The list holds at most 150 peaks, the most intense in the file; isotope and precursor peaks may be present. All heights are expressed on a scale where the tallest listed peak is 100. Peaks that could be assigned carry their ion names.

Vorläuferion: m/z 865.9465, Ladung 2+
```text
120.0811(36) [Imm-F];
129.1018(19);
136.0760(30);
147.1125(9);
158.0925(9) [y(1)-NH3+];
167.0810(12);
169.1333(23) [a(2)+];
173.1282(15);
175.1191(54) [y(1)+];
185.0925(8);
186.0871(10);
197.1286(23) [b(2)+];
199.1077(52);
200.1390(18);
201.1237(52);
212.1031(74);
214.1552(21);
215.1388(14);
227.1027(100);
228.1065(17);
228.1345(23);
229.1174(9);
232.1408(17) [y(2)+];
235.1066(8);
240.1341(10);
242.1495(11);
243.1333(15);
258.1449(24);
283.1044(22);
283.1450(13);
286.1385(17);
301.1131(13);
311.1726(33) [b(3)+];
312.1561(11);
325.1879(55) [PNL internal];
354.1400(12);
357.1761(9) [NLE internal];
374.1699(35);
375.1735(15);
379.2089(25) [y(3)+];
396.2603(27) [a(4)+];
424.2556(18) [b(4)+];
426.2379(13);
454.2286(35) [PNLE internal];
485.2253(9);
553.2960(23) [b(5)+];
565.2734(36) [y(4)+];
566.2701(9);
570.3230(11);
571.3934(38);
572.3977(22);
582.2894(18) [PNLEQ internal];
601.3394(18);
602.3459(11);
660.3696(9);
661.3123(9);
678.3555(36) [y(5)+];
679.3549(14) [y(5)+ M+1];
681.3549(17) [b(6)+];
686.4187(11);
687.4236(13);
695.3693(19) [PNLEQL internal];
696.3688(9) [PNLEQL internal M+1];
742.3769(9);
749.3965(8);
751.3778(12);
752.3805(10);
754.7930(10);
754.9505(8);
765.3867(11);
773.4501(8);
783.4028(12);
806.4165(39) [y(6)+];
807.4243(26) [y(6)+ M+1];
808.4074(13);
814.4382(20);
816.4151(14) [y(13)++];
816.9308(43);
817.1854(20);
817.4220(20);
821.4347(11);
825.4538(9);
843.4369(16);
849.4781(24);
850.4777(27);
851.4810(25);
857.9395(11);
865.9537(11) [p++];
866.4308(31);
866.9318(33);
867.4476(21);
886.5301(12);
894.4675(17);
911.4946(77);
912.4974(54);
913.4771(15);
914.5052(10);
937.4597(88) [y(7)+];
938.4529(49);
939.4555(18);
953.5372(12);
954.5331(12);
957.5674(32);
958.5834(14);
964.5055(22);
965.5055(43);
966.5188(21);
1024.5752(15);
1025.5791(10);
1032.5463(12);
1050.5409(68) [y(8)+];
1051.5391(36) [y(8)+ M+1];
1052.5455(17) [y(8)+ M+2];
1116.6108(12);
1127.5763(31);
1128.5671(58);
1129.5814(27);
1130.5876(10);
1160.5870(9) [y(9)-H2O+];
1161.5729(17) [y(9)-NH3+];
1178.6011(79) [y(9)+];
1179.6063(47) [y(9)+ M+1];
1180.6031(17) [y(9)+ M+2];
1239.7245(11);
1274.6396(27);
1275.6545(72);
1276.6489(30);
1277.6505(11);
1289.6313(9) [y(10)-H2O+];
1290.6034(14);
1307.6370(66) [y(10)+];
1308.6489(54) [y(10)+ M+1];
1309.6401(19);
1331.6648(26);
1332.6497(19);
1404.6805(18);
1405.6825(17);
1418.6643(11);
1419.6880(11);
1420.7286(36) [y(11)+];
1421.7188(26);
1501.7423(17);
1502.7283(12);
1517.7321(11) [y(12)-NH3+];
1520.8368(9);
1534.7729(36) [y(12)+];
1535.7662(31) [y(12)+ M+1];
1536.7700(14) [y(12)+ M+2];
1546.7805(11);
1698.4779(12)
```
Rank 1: VPNLEQLMQLE[Carbamidomethyl]FGR
Certainty: 90%
Competing matches: none found
Chemical formula: C76H123N21O23S | Error: -2.1 ppm | Explained intensity: 36% | Bond coverage: 13 of 13 | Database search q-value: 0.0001

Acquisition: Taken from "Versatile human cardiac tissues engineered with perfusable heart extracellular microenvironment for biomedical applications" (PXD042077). The sample analysed here came from Sus scrofa domesticus. enzyme=trypsin. The spectra come from Q Exactive HF, and fragmentation was by HCD.